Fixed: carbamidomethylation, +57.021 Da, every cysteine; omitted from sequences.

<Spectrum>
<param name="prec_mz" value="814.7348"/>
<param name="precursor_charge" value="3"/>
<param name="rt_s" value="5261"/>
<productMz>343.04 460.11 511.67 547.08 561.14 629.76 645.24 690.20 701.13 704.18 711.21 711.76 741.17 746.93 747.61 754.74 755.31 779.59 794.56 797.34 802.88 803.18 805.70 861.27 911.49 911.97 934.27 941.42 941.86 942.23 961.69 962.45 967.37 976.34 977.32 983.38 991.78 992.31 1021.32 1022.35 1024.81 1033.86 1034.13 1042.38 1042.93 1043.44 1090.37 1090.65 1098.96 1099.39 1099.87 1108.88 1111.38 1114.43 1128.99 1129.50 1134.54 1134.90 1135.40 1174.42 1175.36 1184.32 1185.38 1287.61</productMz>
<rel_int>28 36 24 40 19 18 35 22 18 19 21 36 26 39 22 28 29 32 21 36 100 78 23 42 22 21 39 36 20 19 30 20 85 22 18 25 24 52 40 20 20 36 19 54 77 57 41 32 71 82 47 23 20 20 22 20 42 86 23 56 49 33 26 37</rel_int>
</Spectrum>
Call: HAYLAGAGLVSAFYSDEETTLAR
Estimated probability: 99%
Could also be: none in contention
PTMs: none | Chemical formula: C109H164N28O36 | Calculated monoisotopic mass: 2441.1863 Da | Bonds covered: 12 of 22 | Neutral mass: 2441.183 Da | Order taken from the database: H1-G8, V10-A12, D16-E17
Fragment assignments:
| m/z | ion |
|---|---|
| 460.11 | y4 |
| 561.14 | y5 |
| 690.20 | y6 |
| 934.27 | y8 |
| 1021.32 | y9 |
| 1184.32 | y10 |
| 794.56 | y14^2 |
| 741.17 | b8 |
| 1111.38 | b12 |
| 629.76 | b13^2 |
| 711.76 | b14^2 |
| 755.31 | b15^2 |
| 941.42 | b18^2 |
| 992.31 | b19^2 |
| 1042.93 | b20^2 |
| 1099.39 | b21^2 |
| 1134.90 | b22^2 |
| 511.67 | b11-H2O^2 or y9^2 |
| 1022.35 | y9 M+1 |
| 1185.38 | y10 M+1 |

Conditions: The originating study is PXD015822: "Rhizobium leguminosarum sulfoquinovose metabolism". This sample is of Rhizobium cf. leguminosarum origin. The study examines how Rhizobium leguminosarum metabolises sulfoquinovose by comparing whole-cell proteomes of cultures grown with and without sulfoquinovose. Five biological replicates per growth condition were analysed by label-free quantification. Whole-cell lysates in SDS buffer, acetone precipitation, urea/thiourea resuspension, TCEP reduction, chloroacetamide alkylation, overnight trypsin digestion, C18 StageTip cleanup; label-free DDA on LTQ Orbitrap Elite. Conditions of this sample: material: whole cell lysate; treatment: sulfoquinovose. The protein sample was treated with trypsin for digestion. Mass spectrometer LTQ Orbitrap Elite, fragmentation CID. The fragment scans are low resolution (about ±0.5 m/z).